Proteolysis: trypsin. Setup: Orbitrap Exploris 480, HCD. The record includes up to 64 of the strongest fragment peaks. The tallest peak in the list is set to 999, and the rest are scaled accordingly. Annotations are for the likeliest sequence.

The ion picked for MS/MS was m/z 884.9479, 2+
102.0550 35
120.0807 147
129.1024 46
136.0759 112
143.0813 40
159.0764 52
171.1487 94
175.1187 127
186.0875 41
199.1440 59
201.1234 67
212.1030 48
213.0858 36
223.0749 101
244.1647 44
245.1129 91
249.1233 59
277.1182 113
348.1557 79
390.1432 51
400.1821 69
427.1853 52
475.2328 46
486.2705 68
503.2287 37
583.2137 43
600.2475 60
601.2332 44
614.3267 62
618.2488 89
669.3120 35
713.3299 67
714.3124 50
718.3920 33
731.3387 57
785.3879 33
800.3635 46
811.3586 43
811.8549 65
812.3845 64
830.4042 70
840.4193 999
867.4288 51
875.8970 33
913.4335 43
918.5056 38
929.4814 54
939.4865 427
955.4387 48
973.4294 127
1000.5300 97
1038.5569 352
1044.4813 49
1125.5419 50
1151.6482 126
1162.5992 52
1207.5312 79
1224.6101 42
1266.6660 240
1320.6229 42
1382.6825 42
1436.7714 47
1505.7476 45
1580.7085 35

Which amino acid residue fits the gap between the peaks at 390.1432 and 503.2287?
With a residue mass of 113.0841, leucine or isoleucine (L/I) matches the gap of 113.0855.

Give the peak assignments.
| m/z | ion |
|---|---|
| 175.1187 | y1 +R |
| 486.2705 | y4 +PVD |
| 614.3267 | y6 +GA |
| 840.4193 | y8 +PE |
| 939.4865 | y9 +V |
| 1038.5569 | y10 +V |
| 1151.6482 | y11 +I |
| 1266.6660 | y12 +D |
| 1436.7714 | y14 +GL |
| 390.1432 | b4 |
| 503.2287 | b5 +L |
| 618.2488 | b6 +D |
| 731.3387 | b7 +I |
| 830.4042 | b8 +V |
| 929.4814 | b9 +V |
| 600.2475 | b6-H2O |
| 601.2332 | b6-NH3 |
| 713.3299 | b7-H2O |
| 714.3124 | b7-NH3 |
| 475.2328 | a5 |
| 171.1487 | internal VV-CO |
| 199.1440 | internal VV |
| 400.1821 | internal NGLD |
| 102.0550 | Imm-E |

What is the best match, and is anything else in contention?
SMNGLDIVVPEGAPVDR
ID confidence: very high, 99%
Also possible: none

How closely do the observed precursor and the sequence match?
m/z (calc) = 884.9485; error = -0.7 ppm.

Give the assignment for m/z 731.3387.
What appears at m/z 731.3387 is b7, namely the first 7 residues (SMNGLDI), charge 1+.

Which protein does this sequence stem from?
Probable cytosol aminopeptidase (pepA, Q1MIZ4, Rhizobium johnstonii), residues 56 to 72.